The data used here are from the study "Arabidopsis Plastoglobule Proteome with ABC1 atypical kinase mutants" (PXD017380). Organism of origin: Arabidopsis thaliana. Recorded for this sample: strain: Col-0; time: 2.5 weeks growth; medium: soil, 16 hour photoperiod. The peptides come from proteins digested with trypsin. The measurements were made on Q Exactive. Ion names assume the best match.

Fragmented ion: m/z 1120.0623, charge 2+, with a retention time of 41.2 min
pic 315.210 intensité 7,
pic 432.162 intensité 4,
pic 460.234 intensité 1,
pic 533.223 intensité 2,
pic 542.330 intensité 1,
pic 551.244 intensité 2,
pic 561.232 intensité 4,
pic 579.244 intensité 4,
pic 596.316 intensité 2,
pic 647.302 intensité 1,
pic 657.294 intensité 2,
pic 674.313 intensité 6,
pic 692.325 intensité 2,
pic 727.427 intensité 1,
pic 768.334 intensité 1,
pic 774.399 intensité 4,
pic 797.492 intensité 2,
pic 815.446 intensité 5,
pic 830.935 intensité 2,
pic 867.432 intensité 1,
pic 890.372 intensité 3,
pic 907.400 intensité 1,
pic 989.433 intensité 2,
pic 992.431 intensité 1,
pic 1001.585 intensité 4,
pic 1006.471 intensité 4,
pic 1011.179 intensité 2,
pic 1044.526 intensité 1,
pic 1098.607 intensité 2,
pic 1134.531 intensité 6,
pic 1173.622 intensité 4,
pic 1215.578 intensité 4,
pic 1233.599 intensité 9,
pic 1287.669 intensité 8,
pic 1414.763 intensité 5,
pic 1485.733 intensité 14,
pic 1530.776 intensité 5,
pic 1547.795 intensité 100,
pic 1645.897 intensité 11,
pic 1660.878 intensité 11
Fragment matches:
  542.330 y5
  797.492 y7 +K(fo)V
  1001.585 y9 +GF
  1173.622 y11 +GD
  1287.669 y12 +N
  1547.795 y14 +PY
  774.399 y14^2
  1660.878 y15 +L
  830.935 y15^2
  579.244 b5
  692.325 b6 +L
  1098.607 y10-H2O
  1530.776 y14-NH3
  561.232 b5-H2O
  674.313 b6-H2O
  551.244 a5
Likeliest peptide: TNTDFLPYNGDGFK(fo)VQVPAK - possible
Measured neutral mass: 2238.110 Da